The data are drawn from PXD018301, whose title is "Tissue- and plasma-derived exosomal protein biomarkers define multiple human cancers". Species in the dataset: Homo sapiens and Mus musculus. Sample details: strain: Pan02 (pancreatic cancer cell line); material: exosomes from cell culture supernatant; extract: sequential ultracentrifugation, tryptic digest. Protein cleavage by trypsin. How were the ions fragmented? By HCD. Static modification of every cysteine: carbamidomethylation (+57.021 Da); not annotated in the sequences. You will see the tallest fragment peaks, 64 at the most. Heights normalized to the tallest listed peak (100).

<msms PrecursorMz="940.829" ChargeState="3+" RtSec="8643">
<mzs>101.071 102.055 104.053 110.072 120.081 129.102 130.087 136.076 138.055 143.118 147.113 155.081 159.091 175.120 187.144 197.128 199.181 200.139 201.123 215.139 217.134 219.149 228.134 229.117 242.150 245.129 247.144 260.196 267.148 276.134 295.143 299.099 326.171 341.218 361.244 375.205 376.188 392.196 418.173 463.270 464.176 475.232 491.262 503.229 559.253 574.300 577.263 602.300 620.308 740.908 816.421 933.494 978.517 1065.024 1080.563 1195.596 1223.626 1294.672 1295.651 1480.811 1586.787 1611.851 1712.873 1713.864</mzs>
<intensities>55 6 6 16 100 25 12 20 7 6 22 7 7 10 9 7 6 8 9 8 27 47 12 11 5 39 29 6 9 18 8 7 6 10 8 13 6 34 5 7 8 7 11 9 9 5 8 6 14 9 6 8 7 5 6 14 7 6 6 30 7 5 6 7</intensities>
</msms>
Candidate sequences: {"VFQPFFVELTMPYSVIRGEAFTLK with an M+1 precursor": "less likely, 35%", "VFQ[Deamidated]PFFVELTMPYSVIRGEAFTLK": "less likely, 30%"}
The extra dalton could be deamidation or an isotope peak.
Ions assigned for the first candidate: 147.113 y(1) +K | 260.196 y(2) +L | 361.244 y(3) +T | 1480.811 y(13) | 740.908 y(13)^2+ | 1611.851 y(14) +M | 247.144 b(2) +VF | 375.205 b(3) +Q | 129.102 y(1)-18 | 130.087 y(1)-17 | 602.300 b(5)-17 | 219.149 a(2) | 376.188 int FVE | 392.196 int PFF | 491.262 int PFFV | 620.308 int PFFVE | 101.071 immonium Q | 102.055 immonium E | 104.053 immonium M | 120.081 immonium F | 136.076 immonium Y